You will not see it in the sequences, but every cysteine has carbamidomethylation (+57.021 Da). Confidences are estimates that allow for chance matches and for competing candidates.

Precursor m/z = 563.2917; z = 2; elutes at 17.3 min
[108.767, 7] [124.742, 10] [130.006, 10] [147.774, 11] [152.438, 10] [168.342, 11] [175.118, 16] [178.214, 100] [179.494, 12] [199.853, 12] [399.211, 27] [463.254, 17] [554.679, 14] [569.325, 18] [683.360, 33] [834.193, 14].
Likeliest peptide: AEK[+114.0429]NAVSHR
Confidence in the match: firm, 99%
Chemical formula: C45H76N18O16; Precursor mass error: +0.2 ppm; Share of listed intensity explained: 34%; Protein: Inosine triphosphate pyrophosphatase (ITPA, Q9BY32); Protein positions: 170-178; Taxon: Homo sapiens; Precursor neutral mass: 1124.569 Da
Assignments: 683.36 is y6 | 399.21 is y3 | 569.33 is y5 | 463.25 is y7^2+ | 175.12 is y1

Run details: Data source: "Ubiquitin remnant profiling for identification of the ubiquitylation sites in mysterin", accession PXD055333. Source species: Homo sapiens. Sample conditions: strain: HEK293T; material: cells; genotype: mysterin RING finger mutant (H4014N) overexpression; extract: K-ε-GG ubiquitin remnant peptide enrichment. Proteolysis was carried out with trypsin. Instrument = Orbitrap Fusion Lumos; fragmentation = HCD.